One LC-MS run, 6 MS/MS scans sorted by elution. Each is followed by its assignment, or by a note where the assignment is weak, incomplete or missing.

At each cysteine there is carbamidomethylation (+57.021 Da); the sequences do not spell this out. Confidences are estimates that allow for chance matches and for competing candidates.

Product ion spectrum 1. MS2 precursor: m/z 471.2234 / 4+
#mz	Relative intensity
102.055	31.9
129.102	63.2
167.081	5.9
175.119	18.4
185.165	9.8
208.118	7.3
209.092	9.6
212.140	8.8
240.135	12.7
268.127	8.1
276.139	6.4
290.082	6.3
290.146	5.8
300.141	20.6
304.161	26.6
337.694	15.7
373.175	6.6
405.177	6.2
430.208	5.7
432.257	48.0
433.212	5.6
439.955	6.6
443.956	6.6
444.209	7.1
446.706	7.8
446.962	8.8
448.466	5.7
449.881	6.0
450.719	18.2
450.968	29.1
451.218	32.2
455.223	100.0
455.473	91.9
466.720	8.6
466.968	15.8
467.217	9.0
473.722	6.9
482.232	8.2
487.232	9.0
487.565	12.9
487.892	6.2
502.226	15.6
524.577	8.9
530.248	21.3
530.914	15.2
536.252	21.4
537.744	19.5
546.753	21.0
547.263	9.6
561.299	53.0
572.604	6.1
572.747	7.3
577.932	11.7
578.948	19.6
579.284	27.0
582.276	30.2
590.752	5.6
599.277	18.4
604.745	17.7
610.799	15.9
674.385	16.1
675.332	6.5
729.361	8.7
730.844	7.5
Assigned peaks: 455.223 p-CH4SO(4+) | 455.473 p-CH4SO(4+) 13C | 561.299 y4 | 432.257 y3 | 102.055 imm(E) | 579.284 y13(3+) 13C | 304.161 y2 | 536.252 y12(3+) | 546.753 y8(2+) | 578.948 y13(3+) | 537.744 y8-H2O(2+) | 175.119 y1 | 604.745 b9(2+) | 674.385 y5 | 610.799 y9(2+) | 466.968 p-NH3(4+) | 337.694 y5(2+) | 467.217 p-NH3(4+) 13C | 212.140 b2-CH4SO | 466.720 p-H2O(4+) | 482.232 y7(2+) | 730.844 y11-NH3(2+) | 208.118 y3-NH3(2+) | 473.722 y7-NH3(2+) | 276.139 b2 | 405.177 b3
Top hit: M[Oxidation]KEQEKECELEKER
ID confidence: 99%
Monoisotopic mass: 1880.8608 Da
Precursor mass error: +2.0 ppm

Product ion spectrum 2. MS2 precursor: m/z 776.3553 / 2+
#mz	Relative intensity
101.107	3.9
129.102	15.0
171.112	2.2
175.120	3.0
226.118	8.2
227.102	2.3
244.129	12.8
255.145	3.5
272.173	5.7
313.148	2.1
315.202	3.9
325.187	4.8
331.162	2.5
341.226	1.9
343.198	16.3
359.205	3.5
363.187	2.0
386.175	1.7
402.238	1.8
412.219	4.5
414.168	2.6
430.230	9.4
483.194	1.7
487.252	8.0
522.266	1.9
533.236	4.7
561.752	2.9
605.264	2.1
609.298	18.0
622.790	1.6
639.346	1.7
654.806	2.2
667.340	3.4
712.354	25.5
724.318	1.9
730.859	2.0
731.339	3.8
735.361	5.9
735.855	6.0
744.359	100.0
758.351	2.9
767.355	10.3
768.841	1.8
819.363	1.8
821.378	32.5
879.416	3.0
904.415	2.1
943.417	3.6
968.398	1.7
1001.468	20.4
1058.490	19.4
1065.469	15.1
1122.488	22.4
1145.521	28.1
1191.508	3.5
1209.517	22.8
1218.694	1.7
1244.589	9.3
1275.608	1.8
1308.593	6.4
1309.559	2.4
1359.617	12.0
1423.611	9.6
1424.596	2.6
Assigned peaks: 744.359 p-CH4SO(2+) | 821.378 y7 | 1145.521 y11-CH4SO | 1209.517 y11 | 1122.488 y10 | 1001.468 y9-CH4SO | 1058.490 y10-CH4SO | 609.298 y5 | 343.198 b3 | 1065.469 y9 | 244.129 b2 | 1359.617 y13-CH4SO | 767.355 p-H2O(2+) | 1423.611 y13 | 430.230 b4 | 1244.589 y12-CH4SO | 226.118 b2-H2O | 487.252 b5 | 1308.593 y12 | 272.173 y2 | 325.187 b3-H2O | 533.236 y9(2+) | 412.219 b4-H2O | 315.202 a3 | 101.107 a1 | 731.339 b7 | 943.417 b9 | 1191.508 y11-H2O | 359.205 y3 | 255.145 y2-NH3 | 667.340 b7-CH4SO | 879.416 b9-CH4SO | 175.120 y1 | 561.752 y10(2+) | 227.102 b2-NH3 | 654.806 y12(2+) | 904.415 y8-CH4SO | 605.264 y11(2+) | 522.266 y4 | 724.318 y6 | 402.238 a4
Top hit: KDVSGPM[Oxidation]PDSYSPR
ID confidence: 99%
Monoisotopic mass: 1550.7035 Da
Precursor mass error: -4.8 ppm

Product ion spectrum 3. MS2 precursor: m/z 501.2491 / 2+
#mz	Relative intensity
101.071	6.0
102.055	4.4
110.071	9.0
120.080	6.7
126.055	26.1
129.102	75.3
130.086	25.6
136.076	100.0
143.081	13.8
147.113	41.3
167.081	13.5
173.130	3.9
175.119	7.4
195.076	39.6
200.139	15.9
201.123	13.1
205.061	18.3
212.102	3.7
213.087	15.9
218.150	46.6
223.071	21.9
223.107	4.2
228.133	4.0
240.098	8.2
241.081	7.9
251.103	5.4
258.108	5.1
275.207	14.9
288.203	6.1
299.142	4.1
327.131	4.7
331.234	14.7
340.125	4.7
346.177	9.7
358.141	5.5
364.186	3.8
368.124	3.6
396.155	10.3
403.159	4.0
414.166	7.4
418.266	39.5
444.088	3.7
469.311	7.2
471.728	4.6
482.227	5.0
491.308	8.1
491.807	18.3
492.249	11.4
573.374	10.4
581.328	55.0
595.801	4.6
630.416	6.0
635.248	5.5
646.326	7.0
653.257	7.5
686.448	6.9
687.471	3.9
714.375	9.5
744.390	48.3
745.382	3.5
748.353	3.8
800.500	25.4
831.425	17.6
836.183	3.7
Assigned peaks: 136.076 imm(Y) | 129.102 y1-H2O | 581.328 y5 | 744.390 y6 | 218.150 y2 | 147.113 y1 | 418.266 y4 | 130.086 y1-NH3 | 831.425 y7 | 200.139 y2-H2O | 331.234 y3 | 143.081 a1 | 201.123 y2-NH3 | 492.249 p-H2O(2+) | 396.155 internal SYY-H2O | 240.098 b2-H2O | 241.081 b2-NH3 | 653.257 b5-H2O | 414.166 internal SYY | 101.071 imm(Q) | 251.103 internal SY | 258.108 b2 | 223.107 internal SY-CO | 403.159 b3-H2O | 364.186 y6-NH3(2+)
Top hit: [Acetyl]-QSYYSIAK
ID confidence: 99%
Monoisotopic mass: 1000.4866 Da
Precursor mass error: -2.9 ppm

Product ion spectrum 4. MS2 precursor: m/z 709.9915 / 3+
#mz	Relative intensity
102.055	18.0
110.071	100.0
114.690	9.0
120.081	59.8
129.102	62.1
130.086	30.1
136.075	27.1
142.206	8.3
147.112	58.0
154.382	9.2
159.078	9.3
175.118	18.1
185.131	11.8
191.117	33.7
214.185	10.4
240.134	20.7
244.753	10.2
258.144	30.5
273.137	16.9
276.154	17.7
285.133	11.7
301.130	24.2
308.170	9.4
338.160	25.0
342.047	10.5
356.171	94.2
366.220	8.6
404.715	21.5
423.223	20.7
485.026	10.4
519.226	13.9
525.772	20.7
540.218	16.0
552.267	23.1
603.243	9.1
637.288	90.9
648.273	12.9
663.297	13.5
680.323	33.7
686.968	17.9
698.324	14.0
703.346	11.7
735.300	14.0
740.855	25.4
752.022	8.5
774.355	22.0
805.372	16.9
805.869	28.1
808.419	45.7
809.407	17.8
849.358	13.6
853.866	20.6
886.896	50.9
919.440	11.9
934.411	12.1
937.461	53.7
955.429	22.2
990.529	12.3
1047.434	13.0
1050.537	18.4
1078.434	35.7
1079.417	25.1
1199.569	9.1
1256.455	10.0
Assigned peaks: 110.071 imm(H) | 356.171 b3 | 637.288 y15(3+) | 129.102 y1-H2O | 120.081 imm(F) | 147.112 y1 | 937.461 y7 | 886.896 y14(2+) | 808.419 y6 | 1078.434 b9 | 191.117 a2 | 680.323 y5 | 258.144 y2-H2O | 130.086 y1-NH3 | 805.869 y13(2+) 13C | 136.075 imm(Y) | 740.855 y12(2+) | 338.160 b3-H2O | 301.130 internal HY | 552.267 y4 | 955.429 y15(2+) | 404.715 y6(2+) | 423.223 y3 | 525.772 y8(2+) | 1050.537 y8 | 102.055 imm(E) | 276.154 y2 | 273.137 internal HY-CO | 805.372 y13(2+) | 735.300 b6 | 519.226 b4 | 849.358 b7 | 663.297 y5-NH3 | 648.273 b5 | 919.440 y7-H2O | 285.133 internal FH
Top hit: AFHYESNNDLEKQEFEK
ID confidence: 99%
Monoisotopic mass: 2126.9545 Da
Precursor mass error: -0.9 ppm

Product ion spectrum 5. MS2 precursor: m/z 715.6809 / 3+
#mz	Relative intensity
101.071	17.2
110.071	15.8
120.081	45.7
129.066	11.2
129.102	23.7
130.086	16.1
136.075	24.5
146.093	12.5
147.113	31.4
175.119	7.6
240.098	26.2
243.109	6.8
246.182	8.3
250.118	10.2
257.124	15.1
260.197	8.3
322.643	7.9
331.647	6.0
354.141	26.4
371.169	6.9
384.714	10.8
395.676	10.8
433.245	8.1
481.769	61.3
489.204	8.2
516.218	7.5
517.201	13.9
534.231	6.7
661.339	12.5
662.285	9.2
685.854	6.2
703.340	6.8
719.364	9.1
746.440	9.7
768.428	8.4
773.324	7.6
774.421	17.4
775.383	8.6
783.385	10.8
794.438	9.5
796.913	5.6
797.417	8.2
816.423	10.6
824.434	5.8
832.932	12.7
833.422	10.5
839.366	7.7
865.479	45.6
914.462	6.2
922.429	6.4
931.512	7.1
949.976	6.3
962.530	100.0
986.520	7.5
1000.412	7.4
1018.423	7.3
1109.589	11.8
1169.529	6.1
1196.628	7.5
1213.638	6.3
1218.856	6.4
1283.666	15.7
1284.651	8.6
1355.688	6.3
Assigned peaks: 962.530 y8 | 481.769 y8(2+) | 120.081 imm(F) | 865.479 y7 | 147.113 y1 | 354.141 b3-NH3 | 240.098 b2-NH3 | 136.075 imm(Y) | 129.102 y1-H2O | 101.071 a1 | 130.086 y1-NH3 | 110.071 imm(H) | 1283.666 y11 | 257.124 b2 | 517.201 b4-NH3 | 1109.589 y9 | 384.714 y6(2+) | 662.285 b5 | 768.428 y6 | 260.197 y2 | 797.417 y14-H2O(2+) 13C | 433.245 y7(2+) | 773.324 b6-NH3 | 516.218 b4-H2O | 1196.628 y10 | 1018.423 b9-NH3 | 371.169 b3 | 243.109 internal QN | 703.340 internal PPHEEL | 534.231 b4 | 796.913 y14-H2O(2+)
Top hit: QQNYQQASSFPPHEELLK isolated at M+1
ID confidence: 55%
Next best: QQNYQQ[Deamidated]ASSFPPHEELLK (confidence 30%); QQNYQ[Deamidated]QASSFPPHEELLK (confidence 5%)

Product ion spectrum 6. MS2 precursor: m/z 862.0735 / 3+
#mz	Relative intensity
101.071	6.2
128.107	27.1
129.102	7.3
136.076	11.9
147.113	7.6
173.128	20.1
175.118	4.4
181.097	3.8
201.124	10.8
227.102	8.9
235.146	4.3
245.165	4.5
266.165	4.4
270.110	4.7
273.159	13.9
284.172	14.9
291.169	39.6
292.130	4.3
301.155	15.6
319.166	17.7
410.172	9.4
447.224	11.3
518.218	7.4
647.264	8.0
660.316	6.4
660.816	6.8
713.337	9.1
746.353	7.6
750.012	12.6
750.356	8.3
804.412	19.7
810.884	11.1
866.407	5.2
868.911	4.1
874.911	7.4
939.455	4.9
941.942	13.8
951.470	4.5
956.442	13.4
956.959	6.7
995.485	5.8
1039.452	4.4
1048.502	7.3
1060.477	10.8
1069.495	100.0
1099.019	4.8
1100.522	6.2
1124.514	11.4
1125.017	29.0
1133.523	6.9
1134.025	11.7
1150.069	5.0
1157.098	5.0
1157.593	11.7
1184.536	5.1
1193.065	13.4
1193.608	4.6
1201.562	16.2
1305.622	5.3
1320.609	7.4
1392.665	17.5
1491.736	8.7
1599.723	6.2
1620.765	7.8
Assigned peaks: 1069.495 y18(2+) | 291.169 y3 | 1125.017 y19-NH3(2+) | 128.107 a1 | 173.128 internal IS-CO | 319.166 b2 | 1392.665 y12 | 301.155 b2-H2O | 273.159 y3-H2O | 956.442 y16(2+) | 136.076 imm(Y) | 1134.025 y19(2+) 13C | 1124.514 y19-H2O(2+) | 447.224 b3 | 810.884 y14(2+) | 201.124 internal IS | 1060.477 y18-H2O(2+) | 713.337 y18(3+) | 227.102 internal PE | 1491.736 y13 | 647.264 internal PEYQE | 1620.765 y14 | 147.113 y1 | 746.353 y13(2+) | 874.911 y15(2+) | 129.102 y1-H2O | 1133.523 y19(2+) | 101.071 imm(Q) | 1305.622 y11 | 866.407 y15-NH3(2+) | 292.130 internal YQ
Top hit: [Acetyl]-LYQPEYQEVSTEEQREEISGK
ID confidence: 99%
Monoisotopic mass: 2583.1977 Da
Precursor mass error: +0.4 ppm

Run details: Organism of origin: Homo sapiens. Protein digestion was performed with trypsin. Acquired with HCD fragmentation.